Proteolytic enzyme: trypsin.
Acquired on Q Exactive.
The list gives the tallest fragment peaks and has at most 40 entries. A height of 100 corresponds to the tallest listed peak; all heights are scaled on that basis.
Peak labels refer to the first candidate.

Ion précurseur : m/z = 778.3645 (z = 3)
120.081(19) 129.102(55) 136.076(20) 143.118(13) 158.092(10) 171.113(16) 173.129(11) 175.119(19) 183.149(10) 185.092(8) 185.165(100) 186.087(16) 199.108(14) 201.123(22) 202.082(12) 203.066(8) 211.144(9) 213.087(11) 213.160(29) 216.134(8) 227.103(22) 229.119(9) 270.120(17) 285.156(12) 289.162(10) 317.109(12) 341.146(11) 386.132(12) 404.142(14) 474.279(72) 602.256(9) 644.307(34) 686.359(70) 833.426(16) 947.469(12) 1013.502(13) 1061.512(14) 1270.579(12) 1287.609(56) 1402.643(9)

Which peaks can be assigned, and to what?
175.12 (y1) | 289.16 (y2) | 474.28 (y4) | 686.36 (y6) | 833.43 (y7) | 947.47 (y8) | 1061.51 (y9) | 1287.61 (y11) | 644.31 (y11++) | 1402.64 (y12) | 213.16 (b2) | 158.09 (y1-NH3) | 1270.58 (y11-NH3) | 185.17 (a2) | 173.13 (int(IS-CO)) | 185.09 (int(DP-CO)) | 199.11 (int(PE-CO)) | 201.12 (int(IS)) | 202.08 (int(NS)) | 203.07 (int(SD)) | 213.09 (int(DP)) | 227.10 (int(PE)) | 229.12 (int(LD)) | 317.11 (int(SDN)) | 341.15 (int(PEN)) | 404.14 (int(SDNS)) | 602.26 (int(PENNF)) | 120.08 (imm(F))

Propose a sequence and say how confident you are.
VISDNSMALDPENNFPDGKNR [confident]

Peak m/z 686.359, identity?
The peak at m/z 686.359 is the ion y6, which here means the last 6 residues (PDGKNR), charge 1+.

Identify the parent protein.
D-xylose 1-dehydrogenase (NADP(+), D-xylono-1,5-lactone-forming) (AA0117_g7768, A0A4Q4NBX8, Alternaria alternata), residues 164 to 184 (shared; other genes: 1).